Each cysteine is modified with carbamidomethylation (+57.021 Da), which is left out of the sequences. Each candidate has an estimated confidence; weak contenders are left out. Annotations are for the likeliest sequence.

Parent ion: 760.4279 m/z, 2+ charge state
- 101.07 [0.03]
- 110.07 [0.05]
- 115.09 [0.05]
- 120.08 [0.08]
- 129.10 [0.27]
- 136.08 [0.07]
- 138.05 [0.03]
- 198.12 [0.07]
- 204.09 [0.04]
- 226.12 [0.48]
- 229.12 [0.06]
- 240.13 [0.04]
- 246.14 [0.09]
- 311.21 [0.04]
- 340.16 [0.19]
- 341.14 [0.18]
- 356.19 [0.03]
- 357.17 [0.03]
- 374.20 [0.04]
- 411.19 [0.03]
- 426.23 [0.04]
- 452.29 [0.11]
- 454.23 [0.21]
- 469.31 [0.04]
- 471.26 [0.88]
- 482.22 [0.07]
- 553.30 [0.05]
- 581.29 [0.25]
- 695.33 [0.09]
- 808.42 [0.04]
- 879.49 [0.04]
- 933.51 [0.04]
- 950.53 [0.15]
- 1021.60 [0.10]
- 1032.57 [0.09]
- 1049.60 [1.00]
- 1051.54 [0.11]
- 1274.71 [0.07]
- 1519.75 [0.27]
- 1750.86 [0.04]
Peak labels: 101.07 immonium Q, 198.12 PQ-CO internal, 226.12 PQ internal, 229.12 y2-NH3+, 246.14 y2+, 340.16 PQN internal, 356.19 y3-H2O+, 357.17 y3-NH3+, 374.20 y3+, 411.19 PPSE internal, 452.29 b4-NH3+, 454.23 y4-NH3+, 469.31 b4+, 471.26 y4+, 482.22 PPSEA internal, 553.30 y5-NH3+, 581.29 PPSEAV internal, 879.49 b8+, 950.53 b9+, 1021.60 a10+, 1032.57 b10-NH3+, 1049.60 b10+, 1051.54 y10+, 1274.71 b12+
Sequences that fit: {"KILNPPSEAVPQNL": "good"}
Modifications: none; Elemental formula: C68H114N18O21; Error: +0.4 ppm; Bond coverage: 6 of 13; Order taken from the database: K1-N4, P5-E8, N13-L14

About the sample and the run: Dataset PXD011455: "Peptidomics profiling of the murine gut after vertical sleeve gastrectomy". In terms of species, the sample is from Mus musculus. Sample conditions: extract: 80% acetonitrile supernatant, HLB solid phase extraction, reduced and alkylated peptides. Digestion: none; peptides measured without protease treatment. Spectrometer: Q Exactive.